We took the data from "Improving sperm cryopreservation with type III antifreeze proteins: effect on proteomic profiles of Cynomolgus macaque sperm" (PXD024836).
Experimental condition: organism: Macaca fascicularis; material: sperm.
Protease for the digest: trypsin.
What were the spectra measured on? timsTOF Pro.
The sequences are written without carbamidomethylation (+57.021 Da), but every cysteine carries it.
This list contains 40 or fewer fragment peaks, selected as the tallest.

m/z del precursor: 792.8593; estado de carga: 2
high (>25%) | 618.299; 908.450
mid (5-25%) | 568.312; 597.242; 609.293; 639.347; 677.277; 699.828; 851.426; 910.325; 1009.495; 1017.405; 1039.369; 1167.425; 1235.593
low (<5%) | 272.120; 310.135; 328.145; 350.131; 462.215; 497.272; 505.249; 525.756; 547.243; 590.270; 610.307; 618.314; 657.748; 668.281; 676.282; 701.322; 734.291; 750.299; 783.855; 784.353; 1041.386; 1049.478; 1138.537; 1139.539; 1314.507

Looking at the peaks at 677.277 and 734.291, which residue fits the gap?
The interval measures 57.014 and matches glycine (G), residue mass 57.021.

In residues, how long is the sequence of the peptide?
The peptide has 15 residues.

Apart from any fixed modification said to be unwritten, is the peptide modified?
No, there is none to report.

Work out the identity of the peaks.
y5 at 568.31; y6 at 639.35; y8 at 851.43; y9 at 908.45; y10 at 1009.50; y10^2 at 505.25; y11 at 1138.54; y12 at 1235.59; y12^2 at 618.30; y13^2 at 699.83; b3 at 350.13; b6 at 677.28; b7 at 734.29; b10 at 1017.41; y12-H2O^2 at 609.29; prec-H2O^2 at 783.86; prec-NH3^2 at 784.35; int PET-H2O at 310.14; int PET at 328.15; int PETGPD at 597.24; y11+i at 1139.54

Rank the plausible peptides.
DAYPETGPDAPQRPA
Probability correct: 0.99

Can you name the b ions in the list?
b3, b6, b7 and b10.

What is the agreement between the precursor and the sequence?
Error -11.1 ppm vs. calculated m/z 792.8681.